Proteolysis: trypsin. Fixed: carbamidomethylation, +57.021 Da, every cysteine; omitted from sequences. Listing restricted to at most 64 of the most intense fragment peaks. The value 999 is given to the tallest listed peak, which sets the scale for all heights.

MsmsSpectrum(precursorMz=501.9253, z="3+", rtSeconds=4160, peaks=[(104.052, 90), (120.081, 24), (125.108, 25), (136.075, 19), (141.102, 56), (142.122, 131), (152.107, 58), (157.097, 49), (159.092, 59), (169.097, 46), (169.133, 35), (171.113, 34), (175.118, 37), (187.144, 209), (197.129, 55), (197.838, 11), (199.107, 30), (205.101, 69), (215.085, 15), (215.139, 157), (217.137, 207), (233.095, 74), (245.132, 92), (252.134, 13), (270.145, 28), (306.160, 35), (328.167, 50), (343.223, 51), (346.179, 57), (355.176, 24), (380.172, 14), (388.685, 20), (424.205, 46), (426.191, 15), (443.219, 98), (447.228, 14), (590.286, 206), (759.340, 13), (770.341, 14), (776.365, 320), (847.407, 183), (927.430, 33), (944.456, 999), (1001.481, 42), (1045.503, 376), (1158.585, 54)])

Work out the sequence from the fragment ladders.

The precursor has m/z 501.9253 and charge 3+, which gives a neutral mass of 1502.754 Da.

The y ions, taken from the C-terminus, build up from water plus a proton (19.018):
y1 175.118: +156.100 = R
y2 306.160: +131.042 = M
y3 443.219: +137.059 = H
y4 590.286: +147.067 = F
y5 776.365: +186.079 = W
y6 847.407: +71.042 = A
y7 944.456: +97.049 = P
y8 1045.503: +101.047 = T
y9 1158.585: +113.082 = L/I
MH+ minus the last y ion: 345.18 = a gap, left open

In the b series, reading runs from the N-terminus and begins at a proton (1.007):
b2 215.139: +214.132 = perhaps L/I + T (order unknown)
b3 346.179: +131.040 = M

Reading, N- to C-terminus: (214.132 Da)MLTPAWFHMR (unresolved stretches are given as masses). Leu and Ile weigh the same, so both are written L.

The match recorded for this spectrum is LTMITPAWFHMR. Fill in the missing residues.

214.132: LT, 214.132 by calculation
Whole peptide: calculated 1502.753 Da, measured 1502.754.

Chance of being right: 99%
Peak labels: 944.456 [y7], 1045.503 [y8], 776.365 [y5], 187.144 [a2], 217.137 [internal MI-CO], 590.286 [y4], 847.407 [y6], 215.139 [b2], 443.219 [y3], 245.132 [internal MI], 104.052 [imm(M)], 233.095 [internal TM], 205.101 [internal TM-CO], 159.092 [imm(W)], 346.179 [b3], 141.102 [internal PA-CO], 197.129 [b2-H2O], 1158.585 [y9], 328.167 [b3-H2O], 424.205 [y6²⁺], 169.097 [internal PA], 175.118 [y1], 306.160 [y2], 171.113 [internal TP-CO], 927.430 [y7-NH3], 199.107 [internal TP], 270.145 [internal TPA], 120.081 [imm(F)], 355.176 [internal PAW], 388.685 [y5²⁺], 426.191 [y3-NH3], 215.085 [internal TM-H2O], 447.228 [internal TMIT], 770.341 [internal PAWFHM], 380.172 [y5-NH3²⁺], 252.134 [internal TPA-H2O], 759.340 [y5-NH3]